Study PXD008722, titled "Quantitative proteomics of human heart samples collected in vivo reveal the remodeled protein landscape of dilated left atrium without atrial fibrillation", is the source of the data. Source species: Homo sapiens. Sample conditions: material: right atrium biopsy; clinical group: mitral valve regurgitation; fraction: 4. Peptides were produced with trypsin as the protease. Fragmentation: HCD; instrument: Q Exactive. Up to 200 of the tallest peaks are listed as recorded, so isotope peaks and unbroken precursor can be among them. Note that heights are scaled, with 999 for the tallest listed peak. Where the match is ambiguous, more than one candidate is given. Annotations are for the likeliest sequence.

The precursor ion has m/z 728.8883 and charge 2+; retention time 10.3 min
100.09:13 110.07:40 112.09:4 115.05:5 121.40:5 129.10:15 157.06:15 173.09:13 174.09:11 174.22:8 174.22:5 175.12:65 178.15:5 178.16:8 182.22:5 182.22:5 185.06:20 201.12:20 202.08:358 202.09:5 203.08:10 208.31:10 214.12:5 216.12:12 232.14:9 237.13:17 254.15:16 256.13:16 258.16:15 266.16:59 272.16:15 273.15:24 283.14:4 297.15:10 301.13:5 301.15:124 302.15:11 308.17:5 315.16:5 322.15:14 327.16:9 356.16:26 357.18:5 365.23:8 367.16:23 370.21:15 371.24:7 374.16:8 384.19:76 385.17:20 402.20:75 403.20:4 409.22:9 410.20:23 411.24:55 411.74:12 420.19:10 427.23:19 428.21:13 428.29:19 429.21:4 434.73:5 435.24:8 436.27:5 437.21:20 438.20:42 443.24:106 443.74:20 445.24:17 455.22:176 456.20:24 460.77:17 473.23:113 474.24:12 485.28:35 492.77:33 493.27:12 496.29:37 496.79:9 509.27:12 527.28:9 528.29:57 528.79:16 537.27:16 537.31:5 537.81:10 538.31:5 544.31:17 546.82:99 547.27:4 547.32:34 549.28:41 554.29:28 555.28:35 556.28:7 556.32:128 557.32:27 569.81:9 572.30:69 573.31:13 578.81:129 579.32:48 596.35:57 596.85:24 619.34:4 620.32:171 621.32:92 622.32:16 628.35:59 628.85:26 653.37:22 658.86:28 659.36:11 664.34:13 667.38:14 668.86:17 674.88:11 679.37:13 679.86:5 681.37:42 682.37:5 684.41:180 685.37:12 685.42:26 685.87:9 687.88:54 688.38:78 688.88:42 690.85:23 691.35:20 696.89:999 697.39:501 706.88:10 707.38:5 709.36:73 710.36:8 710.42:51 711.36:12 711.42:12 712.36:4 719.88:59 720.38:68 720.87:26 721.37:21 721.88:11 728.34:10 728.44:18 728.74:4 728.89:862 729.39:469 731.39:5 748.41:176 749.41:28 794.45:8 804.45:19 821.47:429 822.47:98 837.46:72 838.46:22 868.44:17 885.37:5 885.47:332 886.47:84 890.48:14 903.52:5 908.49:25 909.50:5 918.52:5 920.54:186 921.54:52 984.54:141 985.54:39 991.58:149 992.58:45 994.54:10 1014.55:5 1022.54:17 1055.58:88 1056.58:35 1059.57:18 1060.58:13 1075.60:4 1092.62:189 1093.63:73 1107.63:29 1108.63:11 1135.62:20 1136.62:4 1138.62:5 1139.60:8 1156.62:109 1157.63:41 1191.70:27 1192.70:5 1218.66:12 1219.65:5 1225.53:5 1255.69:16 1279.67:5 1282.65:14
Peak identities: y(1)+ +R at 175.12 | y(2)+ +M[Oxidation] at 322.15 | y(3)+ +I at 435.24 | y(4)+ +N at 549.28 | y(5)+ +A at 620.32 | y(6)+ +K at 748.41 | y(7)+ +H at 885.47 | y(7)++ at 443.24 | y(8)+ +V at 984.54 | y(8)++ at 492.77 | y(9)+ +A at 1055.58 | y(9)++ at 528.29 | y(10)+ +T at 1156.62 | y(10)++ at 578.81 | y(11)+ +V at 1255.69 | y(11)++ at 628.35 | y(12)++ +N at 685.37 | b(2)+ +SN at 202.08 | b(3)+ +V at 301.15 | b(4)+ +T at 402.20 | b(5)+ +A at 473.23 | b(6)+ +V at 572.30 | b(7)+ +H at 709.36 | b(8)+ +K at 837.46 | b(9)+ +A at 908.49 | b(10)+ +N at 1022.54 | b(11)+ +I at 1135.62 | b(12)+ +M[Oxidation] at 1282.65 | y(2)-CH4SO+ at 258.16 | y(3)-CH4SO+ at 371.24 | y(4)-CH4SO+ at 485.28 | y(5)-CH4SO+ at 556.32 | y(6)-CH4SO+ at 684.41 | y(6)-NH3+ at 731.39 | y(7)-CH4SO+ at 821.47 | y(7)-NH3+ at 868.44 | y(7)-CH4SO++ at 411.24 | y(7)-NH3++ at 434.73 | y(8)-CH4SO+ at 920.54 | y(8)-CH4SO++ at 460.77 | y(9)-CH4SO+ at 991.58 | y(9)-CH4SO++ at 496.29 | y(10)-CH4SO+ at 1092.62 | y(10)-H2O+ at 1138.62 | y(10)-NH3+ at 1139.60 | y(10)-CH4SO++ at 546.82 | y(10)-H2O++ at 569.81 | y(11)-CH4SO+ at 1191.70 | y(11)-CH4SO++ at 596.35 | y(11)-H2O++ at 619.34 | y(12)-CH4SO++ at 653.37 | b(2)-NH3+ at 185.06 | b(3)-H2O+ at 283.14 | b(4)-H2O+ at 384.19 | b(4)-NH3+ at 385.17 | b(5)-H2O+ at 455.22 | b(6)-H2O+ at 554.29 | b(6)-NH3+ at 555.28 | b(9)-H2O+ at 890.48 | b(12)-CH4SO+ at 1218.66 | a(2)+ at 174.09 | a(3)+ at 273.15 | a(5)+ at 445.24 | a(6)+ at 544.31 | a(7)+ at 681.37 | a(10)+ at 994.54 | a(11)+ at 1107.63 | precursor-CH4SO++ at 696.89 | precursor-H2O++ at 719.88 | precursor-NH3++ at 720.38 | precursor++ at 728.89 | internal-TA at 173.09 | internal-VT at 201.12 | internal-NV at 214.12 | internal-VH at 237.13 | internal-VTA-H2O at 254.15 | internal-HK at 266.16 | internal-VTA at 272.16 | internal-NVT-H2O at 297.15 | internal-AVH at 308.17 | internal-NVT at 315.16 | internal-VHK at 365.23 | internal-TAVH at 409.22 | internal-AVHK at 436.27 | immonium H at 110.07 | immonium R-NH3 at 112.09 | b(2)+ 13C at 203.08 | b(3)+ 13C at 302.15 | b(4)+ 13C at 403.20 | y(7)-CH4SO++ 13C at 411.74 | y(7)++ 13C at 443.74 | b(5)+ 13C at 474.24 | y(8)++ 13C at 493.27 | y(9)-CH4SO++ 13C at 496.79 | y(9)++ 13C at 528.79 | y(10)-CH4SO++ 13C at 547.32 | b(6)-NH3+ 13C at 556.28 | y(5)-CH4SO+ 13C at 557.32 | b(6)+ 13C at 573.31 | y(10)++ 13C at 579.32 | y(11)-CH4SO++ 13C at 596.85 | y(5)+ 13C at 621.32 | y(5)+ 13C2 at 622.32 | y(11)++ 13C at 628.85 | a(7)+ 13C at 682.37 | y(12)++ 13C at 685.87 | precursor-CH4SO++ 13C at 697.39 | b(7)+ 13C at 710.36 | precursor-NH3++ 13C at 720.87 | precursor-NH3++ 13C2 at 721.37 | precursor-NH3++ 13C3 at 721.88 | precursor++ 13C at 729.39 | y(6)+ 13C at 749.41 | y(7)-CH4SO+ 13C at 822.47 | b(8)+ 13C at 838.46 | y(7)+ 13C at 886.47 | b(9)+ 13C at 909.50 | y(8)-CH4SO+ 13C at 921.54 | y(8)+ 13C at 985.54 | y(9)-CH4SO+ 13C at 992.58 | y(9)+ 13C at 1056.58 | y(10)-CH4SO+ 13C at 1093.63 | a(11)+ 13C at 1108.63 | b(11)+ 13C at 1136.62 | y(10)+ 13C at 1157.63 | y(11)-CH4SO+ 13C at 1192.70 | b(12)-CH4SO+ 13C at 1219.65
Match: SNVTAVHKANIM[Oxidation]R (99%)
Chemical formula: C60H105N21O19S
Theoretical neutral mass: 1455.7616 Da
Precursor mass error: +0.3 ppm
Intensity explained: 90%
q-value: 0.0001
Source protein: Isocitrate dehydrogenase [NAD] subunit alpha, mitochondrial (IDH3A, P50213)
Precursor neutral mass: 1455.762 Da
Order not shown by the fragments: none